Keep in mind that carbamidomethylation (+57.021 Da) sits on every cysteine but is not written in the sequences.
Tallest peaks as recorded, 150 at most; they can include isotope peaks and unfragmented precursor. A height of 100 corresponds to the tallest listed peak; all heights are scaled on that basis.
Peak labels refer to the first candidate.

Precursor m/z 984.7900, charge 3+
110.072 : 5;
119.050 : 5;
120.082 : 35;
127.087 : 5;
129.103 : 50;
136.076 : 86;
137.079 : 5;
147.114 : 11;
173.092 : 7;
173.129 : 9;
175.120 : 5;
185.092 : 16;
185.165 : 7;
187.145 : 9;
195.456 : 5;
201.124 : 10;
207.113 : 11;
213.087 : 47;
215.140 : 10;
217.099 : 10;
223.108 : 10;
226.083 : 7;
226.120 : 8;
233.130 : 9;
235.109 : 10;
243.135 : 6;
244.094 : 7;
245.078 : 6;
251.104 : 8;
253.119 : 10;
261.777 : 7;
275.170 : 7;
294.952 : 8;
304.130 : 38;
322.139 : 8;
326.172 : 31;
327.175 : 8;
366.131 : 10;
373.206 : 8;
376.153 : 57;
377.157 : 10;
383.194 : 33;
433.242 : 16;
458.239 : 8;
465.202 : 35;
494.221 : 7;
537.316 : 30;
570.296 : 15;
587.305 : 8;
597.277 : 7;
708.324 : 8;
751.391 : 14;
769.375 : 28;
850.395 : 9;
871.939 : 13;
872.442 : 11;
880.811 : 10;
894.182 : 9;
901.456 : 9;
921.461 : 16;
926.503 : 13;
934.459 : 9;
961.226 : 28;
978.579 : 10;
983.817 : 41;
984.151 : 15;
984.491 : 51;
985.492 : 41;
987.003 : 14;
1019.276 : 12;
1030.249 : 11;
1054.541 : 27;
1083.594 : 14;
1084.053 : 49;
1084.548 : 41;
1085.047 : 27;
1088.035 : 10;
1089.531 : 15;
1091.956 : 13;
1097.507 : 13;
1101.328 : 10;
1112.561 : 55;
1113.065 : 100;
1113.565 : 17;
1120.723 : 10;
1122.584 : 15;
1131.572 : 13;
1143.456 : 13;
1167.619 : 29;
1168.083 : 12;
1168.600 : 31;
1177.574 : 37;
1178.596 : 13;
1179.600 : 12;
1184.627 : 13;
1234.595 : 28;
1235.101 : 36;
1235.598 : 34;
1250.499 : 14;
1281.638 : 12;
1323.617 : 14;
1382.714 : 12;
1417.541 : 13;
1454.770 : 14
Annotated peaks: 110.07 is Imm-H, 120.08 is Imm-F, 129.10 is y1-H2O, 136.08 is Imm-Y, 137.08 is Imm-Y iso1, 147.11 is y1, 207.11 is a2, 217.10 is b2-H2O, 235.11 is b2, 275.17 is y2, 304.13 is b3-H2O, 322.14 is b3, 326.17 is int PLD, 327.18 is int PLD iso1, 366.13 is int SYD, 383.19 is int GPLD, 433.24 is y4, 570.30 is y5, 871.94 is y16^2, 872.44 is y16^2 iso1, 921.46 is y17^2, 1054.54 is y9, 1084.05 is y20^2, 1084.55 is y20^2 iso1, 1085.05 is y20^2 iso2, 1112.56 is y21^2, 1113.07 is y21^2 iso1, 1113.57 is y21^2 iso2, 1167.62 is y10, 1168.08 is y22-H2O^2, 1234.60 is y23^2, 1235.10 is y23^2 iso1, 1235.60 is y23^2 iso2, 1281.64 is y11, 1382.71 is y12
Putative IDs:
* FSSYDEGPLDVSMAATNLENQLHSAQK [0.90]
Precursor error: -4.2 ppm | Share of listed intensity explained: 47% | Protein: Coiled-coil domain-containing protein 92 (CCDC92, Q53HC0) | Residues: 6-32 | Species: Homo sapiens | Residues whose order the peaks leave open: F1-S2, D5-E6, P8-D10, S12-A15, E19-L22, S24-A25

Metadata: Taxon: Homo sapiens. Fragmentation: HCD.